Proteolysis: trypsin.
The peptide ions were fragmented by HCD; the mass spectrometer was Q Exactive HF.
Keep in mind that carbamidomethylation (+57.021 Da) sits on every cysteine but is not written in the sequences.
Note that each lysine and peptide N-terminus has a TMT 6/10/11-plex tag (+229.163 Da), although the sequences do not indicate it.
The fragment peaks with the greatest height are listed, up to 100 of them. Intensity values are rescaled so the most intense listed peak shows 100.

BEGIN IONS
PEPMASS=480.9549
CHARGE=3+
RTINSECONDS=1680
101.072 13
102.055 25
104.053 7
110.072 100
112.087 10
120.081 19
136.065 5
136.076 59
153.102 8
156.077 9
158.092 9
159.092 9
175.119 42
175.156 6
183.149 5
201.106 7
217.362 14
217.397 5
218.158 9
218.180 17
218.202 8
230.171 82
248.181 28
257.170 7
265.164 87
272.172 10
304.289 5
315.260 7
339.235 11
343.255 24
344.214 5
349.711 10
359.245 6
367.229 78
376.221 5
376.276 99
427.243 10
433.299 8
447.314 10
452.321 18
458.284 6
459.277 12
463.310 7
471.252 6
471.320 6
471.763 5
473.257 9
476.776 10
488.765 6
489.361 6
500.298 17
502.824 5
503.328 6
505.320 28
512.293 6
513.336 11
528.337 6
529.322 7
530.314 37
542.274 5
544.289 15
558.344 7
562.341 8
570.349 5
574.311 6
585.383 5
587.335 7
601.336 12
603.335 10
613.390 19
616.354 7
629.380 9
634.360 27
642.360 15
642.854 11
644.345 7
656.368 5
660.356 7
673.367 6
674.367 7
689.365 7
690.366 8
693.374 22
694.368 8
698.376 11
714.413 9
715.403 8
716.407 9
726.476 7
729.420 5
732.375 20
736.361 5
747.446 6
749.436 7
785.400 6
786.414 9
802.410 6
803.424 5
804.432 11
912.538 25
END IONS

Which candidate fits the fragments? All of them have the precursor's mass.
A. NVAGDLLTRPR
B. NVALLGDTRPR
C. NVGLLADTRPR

C - NVGLLADTRPR.

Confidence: high, 99%
Fragment annotation: 112.09 = immonium R-NH3 | 158.09 = y1-NH3 | 175.12 = y1 | 230.17 = cleaved tag | 265.16 = y4(2+) | 272.17 = y2 | 344.21 = b1 | 512.29 = y4-NH3 | 529.32 = y4 | 613.39 = b4 | 644.35 = y5 | 726.48 = b5 | 912.54 = b7